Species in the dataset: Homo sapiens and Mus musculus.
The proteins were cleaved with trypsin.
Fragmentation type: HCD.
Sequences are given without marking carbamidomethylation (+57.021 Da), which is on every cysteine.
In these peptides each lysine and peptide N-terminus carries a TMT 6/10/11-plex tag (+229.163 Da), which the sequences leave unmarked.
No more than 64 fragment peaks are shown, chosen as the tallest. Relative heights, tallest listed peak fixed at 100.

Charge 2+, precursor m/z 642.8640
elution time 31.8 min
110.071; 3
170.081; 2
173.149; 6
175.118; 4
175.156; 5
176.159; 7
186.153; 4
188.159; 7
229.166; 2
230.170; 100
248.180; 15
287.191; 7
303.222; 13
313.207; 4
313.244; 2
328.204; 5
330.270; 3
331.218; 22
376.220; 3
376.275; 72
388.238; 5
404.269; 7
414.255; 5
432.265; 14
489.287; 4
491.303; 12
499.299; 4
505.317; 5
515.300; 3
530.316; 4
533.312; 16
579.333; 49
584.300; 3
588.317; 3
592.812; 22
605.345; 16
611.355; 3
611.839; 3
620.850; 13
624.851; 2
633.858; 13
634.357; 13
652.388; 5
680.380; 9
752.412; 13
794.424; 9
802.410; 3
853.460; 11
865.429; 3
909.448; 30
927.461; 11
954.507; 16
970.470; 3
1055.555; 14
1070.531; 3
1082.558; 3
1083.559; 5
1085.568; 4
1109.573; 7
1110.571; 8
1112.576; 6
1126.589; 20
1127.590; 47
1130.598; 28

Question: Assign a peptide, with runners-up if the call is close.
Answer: {"TTTFNDK": 0.99}

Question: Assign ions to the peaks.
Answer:
230.170 cleaved tag
376.275 y1
909.448 b6
331.218 b1
954.507 y6
605.345 y3
533.312 b3
432.265 b2
634.357 precursor-18^2 M+1
633.858 precursor-18^2
752.412 y4
303.222 a1
491.303 y2
853.460 y5
794.424 b5
680.380 b4
404.269 a2
414.255 b2-18
652.388 a4
505.317 a3
515.300 b3-18
588.317 y3-17